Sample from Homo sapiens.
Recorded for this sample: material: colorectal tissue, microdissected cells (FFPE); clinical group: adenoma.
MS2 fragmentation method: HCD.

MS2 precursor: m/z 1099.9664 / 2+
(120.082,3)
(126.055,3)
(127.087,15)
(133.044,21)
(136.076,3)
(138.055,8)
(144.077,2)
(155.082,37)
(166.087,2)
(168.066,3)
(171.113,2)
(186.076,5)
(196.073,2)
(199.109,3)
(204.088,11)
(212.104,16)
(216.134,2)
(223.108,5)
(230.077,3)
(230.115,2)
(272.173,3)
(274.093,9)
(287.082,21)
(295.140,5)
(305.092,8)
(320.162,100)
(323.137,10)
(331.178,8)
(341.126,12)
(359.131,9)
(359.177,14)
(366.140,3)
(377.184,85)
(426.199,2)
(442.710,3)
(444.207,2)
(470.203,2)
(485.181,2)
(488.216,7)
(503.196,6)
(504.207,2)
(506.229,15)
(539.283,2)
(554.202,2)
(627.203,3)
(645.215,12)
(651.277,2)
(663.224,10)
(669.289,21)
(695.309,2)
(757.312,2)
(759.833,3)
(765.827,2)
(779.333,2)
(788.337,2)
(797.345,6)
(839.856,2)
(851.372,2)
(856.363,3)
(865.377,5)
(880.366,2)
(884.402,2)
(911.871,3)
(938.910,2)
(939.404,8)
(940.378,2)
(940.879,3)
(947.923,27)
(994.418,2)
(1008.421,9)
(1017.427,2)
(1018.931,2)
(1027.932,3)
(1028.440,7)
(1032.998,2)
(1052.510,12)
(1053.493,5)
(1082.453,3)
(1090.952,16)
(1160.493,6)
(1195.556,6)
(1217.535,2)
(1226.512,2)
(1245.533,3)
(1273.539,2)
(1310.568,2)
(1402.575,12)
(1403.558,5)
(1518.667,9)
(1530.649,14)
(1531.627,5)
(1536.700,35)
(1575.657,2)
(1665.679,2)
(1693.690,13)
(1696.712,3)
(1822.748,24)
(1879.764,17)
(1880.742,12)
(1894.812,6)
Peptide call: GSC[Carbamidomethyl]PTC[Carbamidomethyl]PEDRLEQYEGPGF - 99%
Mods: carbamidomethylation on C3 and carbamidomethylation on C6
Formula: C92H135N25O34S2
Precursor error: +6.3 ppm
Explained intensity: 75%
Order taken from the database: G1-S2, P4-T5, P7-D9, R10-L11
Ion assignments:
166.087	y1
223.108	y2
320.162	y3
377.184	y4
506.229	y5
669.289	y6
797.345	y7
1195.556	y10
1536.700	y13
1696.712	y14
1894.812	y16
947.923	y16++
1027.932	y17++
305.092	b3
503.196	b5
663.224	b6
1273.539	b11
1402.575	b12
1530.649	b13
765.827	b13++
1693.690	b14
1822.748	b15
911.871	b15++
1879.764	b16
940.378	b16++
1017.427	b18++
488.216	y5-H2O
651.277	y6-H2O
779.333	y7-H2O
1518.667	y13-H2O
759.833	y13-H2O++
839.856	y14-H2O++
938.910	y16-H2O++
939.404	y16-NH3++
1018.931	y17-H2O++
287.082	b3-H2O
485.181	b5-H2O
645.215	b6-H2O
757.312	b13-NH3++
1008.421	b18-H2O++
1245.533	a11
1090.952	precursor-H2O++
127.087	int(GP-CO)
155.082	int(GP)
171.113	int(PT-CO)
199.109	int(PT)
212.104	int(GPG)
120.082	imm. F
133.044	imm. C(cam)
136.076	imm. Y
940.879	b16++ isotope
1028.440	y17++ isotope